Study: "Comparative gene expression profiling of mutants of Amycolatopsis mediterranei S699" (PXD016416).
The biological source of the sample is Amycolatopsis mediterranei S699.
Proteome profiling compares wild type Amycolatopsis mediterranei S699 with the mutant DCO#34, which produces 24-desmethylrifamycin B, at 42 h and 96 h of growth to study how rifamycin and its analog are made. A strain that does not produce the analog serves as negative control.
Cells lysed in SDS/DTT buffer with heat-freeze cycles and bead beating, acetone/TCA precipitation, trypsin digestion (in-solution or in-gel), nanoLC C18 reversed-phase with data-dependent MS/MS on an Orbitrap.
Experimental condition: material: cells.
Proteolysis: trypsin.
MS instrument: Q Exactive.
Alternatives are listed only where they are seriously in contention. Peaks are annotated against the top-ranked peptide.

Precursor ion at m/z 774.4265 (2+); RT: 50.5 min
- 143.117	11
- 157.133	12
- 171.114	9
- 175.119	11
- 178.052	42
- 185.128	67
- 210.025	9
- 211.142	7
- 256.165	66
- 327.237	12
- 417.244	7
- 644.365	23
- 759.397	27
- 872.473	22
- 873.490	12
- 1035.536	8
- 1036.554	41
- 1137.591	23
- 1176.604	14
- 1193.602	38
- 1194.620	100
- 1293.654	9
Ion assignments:
y(1)+: 175.119
y(3)+: 417.244
y(5)+: 644.365
y(6)+: 759.397
y(7)+: 872.473
y(8)+: 1035.536
y(10)+: 1193.602
b(2)+: 185.128
b(3)+: 256.165
a(2)+: 157.133
Putative peptide: LAAVGTYLDQVIER
Reliability: 99%
Alternative assignments: n/a
PTMs: none
Protein's organism: Amycolatopsis mediterranei
Neutral mass: 1546.838 Da
Stretches of unproven order: L1-A2, G5-T6, Q10-V11, I12-E13